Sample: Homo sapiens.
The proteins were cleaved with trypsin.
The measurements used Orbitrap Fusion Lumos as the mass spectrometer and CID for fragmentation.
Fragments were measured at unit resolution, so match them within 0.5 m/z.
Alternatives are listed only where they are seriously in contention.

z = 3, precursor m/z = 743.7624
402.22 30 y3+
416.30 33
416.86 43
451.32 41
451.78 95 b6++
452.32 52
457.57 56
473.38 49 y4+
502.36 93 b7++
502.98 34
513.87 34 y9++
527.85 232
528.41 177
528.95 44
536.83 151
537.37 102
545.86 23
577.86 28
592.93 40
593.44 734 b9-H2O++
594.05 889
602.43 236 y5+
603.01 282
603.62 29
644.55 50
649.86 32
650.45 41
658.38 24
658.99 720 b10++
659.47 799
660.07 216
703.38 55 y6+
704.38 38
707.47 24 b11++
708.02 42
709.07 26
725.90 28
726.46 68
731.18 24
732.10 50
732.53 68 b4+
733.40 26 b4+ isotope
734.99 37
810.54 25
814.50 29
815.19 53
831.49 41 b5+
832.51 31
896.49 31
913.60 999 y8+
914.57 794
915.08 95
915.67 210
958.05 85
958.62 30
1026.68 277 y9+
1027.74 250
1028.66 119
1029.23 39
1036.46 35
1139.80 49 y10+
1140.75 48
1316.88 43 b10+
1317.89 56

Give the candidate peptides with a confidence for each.
[TMTpro]-DIQAVATSLLPLTEANLR, almost certain, 99%

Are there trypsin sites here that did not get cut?
No missed sites.

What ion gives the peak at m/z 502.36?
Identity of m/z 502.36: b7++ - the first 7 residues (DIQAVAT), charge 2+.